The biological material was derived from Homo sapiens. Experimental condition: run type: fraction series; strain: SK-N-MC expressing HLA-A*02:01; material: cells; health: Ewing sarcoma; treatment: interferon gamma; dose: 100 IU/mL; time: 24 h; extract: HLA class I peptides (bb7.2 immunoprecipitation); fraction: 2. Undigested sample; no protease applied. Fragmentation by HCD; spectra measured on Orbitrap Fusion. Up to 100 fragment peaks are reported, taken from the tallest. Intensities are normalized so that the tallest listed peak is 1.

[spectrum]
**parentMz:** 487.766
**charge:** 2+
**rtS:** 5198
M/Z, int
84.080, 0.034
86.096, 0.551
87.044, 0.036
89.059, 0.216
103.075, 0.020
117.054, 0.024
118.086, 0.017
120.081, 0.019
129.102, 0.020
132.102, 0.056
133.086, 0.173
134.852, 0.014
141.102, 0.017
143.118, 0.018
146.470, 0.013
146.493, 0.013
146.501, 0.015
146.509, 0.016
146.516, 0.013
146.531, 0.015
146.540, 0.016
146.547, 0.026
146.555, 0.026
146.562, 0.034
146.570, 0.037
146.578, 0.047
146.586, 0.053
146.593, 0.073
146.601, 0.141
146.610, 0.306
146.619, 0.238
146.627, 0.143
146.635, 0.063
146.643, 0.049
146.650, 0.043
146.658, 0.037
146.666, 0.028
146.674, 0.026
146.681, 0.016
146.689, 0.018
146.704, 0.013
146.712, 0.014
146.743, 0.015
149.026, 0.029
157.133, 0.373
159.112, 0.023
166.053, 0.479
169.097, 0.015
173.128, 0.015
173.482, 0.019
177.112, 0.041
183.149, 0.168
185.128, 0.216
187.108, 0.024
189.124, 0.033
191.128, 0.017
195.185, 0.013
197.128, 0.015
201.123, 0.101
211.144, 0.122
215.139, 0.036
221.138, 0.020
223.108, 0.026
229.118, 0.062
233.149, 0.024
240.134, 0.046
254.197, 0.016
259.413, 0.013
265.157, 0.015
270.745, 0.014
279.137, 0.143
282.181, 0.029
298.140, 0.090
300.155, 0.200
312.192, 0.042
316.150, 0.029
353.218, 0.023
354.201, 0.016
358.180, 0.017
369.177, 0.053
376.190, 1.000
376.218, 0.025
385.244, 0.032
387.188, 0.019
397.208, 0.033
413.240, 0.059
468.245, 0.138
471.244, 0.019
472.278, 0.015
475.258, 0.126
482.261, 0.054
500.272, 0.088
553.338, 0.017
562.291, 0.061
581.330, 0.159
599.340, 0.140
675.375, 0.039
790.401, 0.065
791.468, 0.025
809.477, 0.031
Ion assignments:
- 166.053: y(1) +M[+15.9949]
- 279.137: y(2) +L
- 376.190: y(3) +P
- 475.258: y(4) +V
- 562.291: y(5) +S
- 675.375: y(6) +L
- 790.401: y(7) +D
- 185.128: b(2) +AL
- 300.155: b(3) +D
- 413.240: b(4) +L
- 500.272: b(5) +S
- 599.340: b(6) +V
- 809.477: b(8) +PL
- 215.139: y(2)-CH4SO
- 312.192: y(3)-CH4SO
- 358.180: y(3)-H2O
- 482.261: b(5)-H2O
- 581.330: b(6)-H2O
- 791.468: b(8)-H2O
- 157.133: a(2)
- 385.244: a(4)
- 472.278: a(5)
- 159.112: int(SV-CO)
- 169.097: int(SV-H2O)
- 173.128: int(LS-CO)
- 183.149: int(PL-CO)
- 187.108: int(SV)
- 197.128: int(VP)
- 201.123: int(LS)
- 211.144: int(PL)
- 229.118: int(LD)
- 298.140: int(DLS-H2O)
- 316.150: int(DLS)
- 86.096: immonium L/I
Plausible peptides:
- ALDLSVPLM[+15.9949] (99%)
Formula: C43H75N9O14S
Calculated mass: 973.5154 Da
Bond coverage: 7 of 8
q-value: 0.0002
Protein match: Peptidyl-prolyl cis-trans isomerase FKBP8 (FKBP8, Q14318)
Location: 155-163
Organism: Homo sapiens
Residues whose order the peaks leave open: A1-L2